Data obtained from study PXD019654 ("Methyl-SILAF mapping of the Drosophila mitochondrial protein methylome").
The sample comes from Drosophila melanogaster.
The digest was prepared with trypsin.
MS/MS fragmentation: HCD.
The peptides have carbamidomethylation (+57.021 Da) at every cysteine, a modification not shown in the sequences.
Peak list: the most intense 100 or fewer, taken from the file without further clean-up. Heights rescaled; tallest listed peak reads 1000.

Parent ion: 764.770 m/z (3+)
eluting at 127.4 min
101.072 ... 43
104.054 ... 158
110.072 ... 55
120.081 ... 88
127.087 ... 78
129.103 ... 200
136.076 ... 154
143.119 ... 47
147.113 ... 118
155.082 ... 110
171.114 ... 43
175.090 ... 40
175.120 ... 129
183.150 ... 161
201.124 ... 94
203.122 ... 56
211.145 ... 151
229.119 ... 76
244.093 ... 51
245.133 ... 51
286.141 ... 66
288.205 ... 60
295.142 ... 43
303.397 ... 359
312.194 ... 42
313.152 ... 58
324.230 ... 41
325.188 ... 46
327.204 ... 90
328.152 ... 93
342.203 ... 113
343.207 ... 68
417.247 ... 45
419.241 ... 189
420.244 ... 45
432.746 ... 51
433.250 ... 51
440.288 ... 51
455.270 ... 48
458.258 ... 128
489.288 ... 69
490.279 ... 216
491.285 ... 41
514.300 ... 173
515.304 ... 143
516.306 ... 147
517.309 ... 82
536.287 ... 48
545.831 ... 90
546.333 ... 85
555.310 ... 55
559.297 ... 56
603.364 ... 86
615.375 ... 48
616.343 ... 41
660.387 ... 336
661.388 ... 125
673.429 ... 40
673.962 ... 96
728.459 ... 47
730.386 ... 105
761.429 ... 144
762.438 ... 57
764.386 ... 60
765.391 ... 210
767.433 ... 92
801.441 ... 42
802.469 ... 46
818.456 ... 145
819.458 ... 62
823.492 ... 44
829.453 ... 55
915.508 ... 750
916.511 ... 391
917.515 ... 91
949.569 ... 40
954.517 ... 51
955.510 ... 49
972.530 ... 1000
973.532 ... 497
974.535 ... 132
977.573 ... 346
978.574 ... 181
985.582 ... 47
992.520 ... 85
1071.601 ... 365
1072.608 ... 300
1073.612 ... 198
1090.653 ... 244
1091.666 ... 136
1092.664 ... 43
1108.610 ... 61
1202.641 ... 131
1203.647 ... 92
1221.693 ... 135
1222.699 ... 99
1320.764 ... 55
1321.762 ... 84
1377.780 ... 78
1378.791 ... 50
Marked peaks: imm. M = 104.054, imm. F = 120.081, int GP-CO = 127.087, int GL-CO = 143.119, int GP = 155.082, int GL = 171.114, y1 = 175.120, a2 = 183.150, b2 = 211.145, int IM = 245.133, b3 = 312.194, int GPGT = 313.152, int PII = 324.230, int PTK = 327.204, int PET = 328.152, y3 = 419.241, y3 iso1 = 420.244, b8^2+ = 432.746, b8^2+ iso1 = 433.250, b4 = 440.288, int PIIM = 455.270, y9^2+ = 458.258, b9^2+ = 489.288, y4 = 490.279, y4 iso1 = 491.285, b10^2+ = 545.831, b10^2+ iso1 = 546.333, y5 = 603.364, y6 = 660.387, y6 iso1 = 661.388, y7 = 761.429, y7 iso1 = 762.438, b7 = 767.433, y8 = 818.456, y8 iso1 = 819.458, y9 = 915.508, y9 iso1 = 916.511, y9 iso2 = 917.515, a9 = 949.569, y10-H2O = 954.517, y10 = 972.530, y10 iso1 = 973.532, y10 iso2 = 974.535, b9 = 977.573, b9 iso1 = 978.574, y11 = 1071.601, y11 iso1 = 1072.608, y11 iso2 = 1073.612, b10 = 1090.653, b10 iso1 = 1091.666, b10 iso2 = 1092.664, y12 = 1202.641, y12 iso1 = 1203.647, b11 = 1221.693, b11 iso1 = 1222.699, b12 = 1320.764, b12 iso1 = 1321.762, b13 = 1377.780, b13 iso1 = 1378.791
Match: LPTKPETPIIMVGPGTGLAPFR (prob. 99%)
Formula: C106H174N26O28S; Calculated monoisotopic mass: 2291.2712 Da; Intensity explained: 72%; Bond coverage: 17 of 21; Measured neutral mass: 2291.288 Da; Residues the ladder does not order: L1-P2, P5-T7, P20-F21